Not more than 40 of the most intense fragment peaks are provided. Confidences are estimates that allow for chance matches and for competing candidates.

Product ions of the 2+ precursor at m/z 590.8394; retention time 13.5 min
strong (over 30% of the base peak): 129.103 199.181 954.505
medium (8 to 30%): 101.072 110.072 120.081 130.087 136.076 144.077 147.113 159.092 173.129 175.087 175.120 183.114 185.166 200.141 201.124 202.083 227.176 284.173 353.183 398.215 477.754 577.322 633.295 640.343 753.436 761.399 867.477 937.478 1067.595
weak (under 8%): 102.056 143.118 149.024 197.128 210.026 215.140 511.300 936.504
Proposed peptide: IISNIELNHK (99%)
Modifications: none; Molecular formula: C52H89N15O16; Calculated mass: 1179.6612 Da; Bond coverage: 8 of 9; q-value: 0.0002; Source protein: Eukaryotic translation initiation factor 3 subunit L (PF3D7_0612100, C6KSW5); Protein positions: 255-264; Observed mass: 1179.664 Da
Fragment ions: imm(E) at 102.056, imm(H) at 110.072, y1-18 at 129.103, y1-17 at 130.087, y1 at 147.113, internal IS-28 at 173.129, internal IS-18 at 183.114, a2 at 199.181, internal IS at 201.124, internal SN at 202.083, b2 at 227.176, y2 at 284.173, y3 at 398.215, y8(2+) at 477.754, y4 at 511.300, y5 at 640.343, y7 at 867.477, y8-17 at 937.478, y8 at 954.505, y9 at 1067.595

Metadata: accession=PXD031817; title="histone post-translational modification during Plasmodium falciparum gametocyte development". Material from Plasmodium falciparum 3D7 was analysed. The sample: strain: 3D7; material: gametocytes; extract: acid-extracted histones, in-gel digest. The peptides come from proteins digested with trypsin. These spectra were measured on Q Exactive Plus.